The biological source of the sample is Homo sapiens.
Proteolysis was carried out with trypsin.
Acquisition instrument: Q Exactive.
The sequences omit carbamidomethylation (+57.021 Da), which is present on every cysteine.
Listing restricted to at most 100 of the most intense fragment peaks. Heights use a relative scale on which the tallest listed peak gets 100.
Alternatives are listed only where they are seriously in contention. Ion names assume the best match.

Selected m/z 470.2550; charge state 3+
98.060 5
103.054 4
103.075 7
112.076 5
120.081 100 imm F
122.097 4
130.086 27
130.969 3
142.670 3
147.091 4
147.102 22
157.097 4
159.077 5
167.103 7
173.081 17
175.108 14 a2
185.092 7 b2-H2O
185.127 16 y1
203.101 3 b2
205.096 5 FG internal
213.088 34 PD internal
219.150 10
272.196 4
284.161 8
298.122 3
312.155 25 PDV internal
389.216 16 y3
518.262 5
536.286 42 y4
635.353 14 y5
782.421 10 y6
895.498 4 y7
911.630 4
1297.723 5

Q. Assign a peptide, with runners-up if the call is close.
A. TTPDVIFVFGFR[Label:13C(6)15N(4)], very high, 99%

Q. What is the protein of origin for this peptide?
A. Small ribosomal subunit protein eS24 (RPS24, P62847), residues 50 to 61.

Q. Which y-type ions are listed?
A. y1, y3, y4, y5, y6 and y7.

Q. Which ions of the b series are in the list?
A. b2.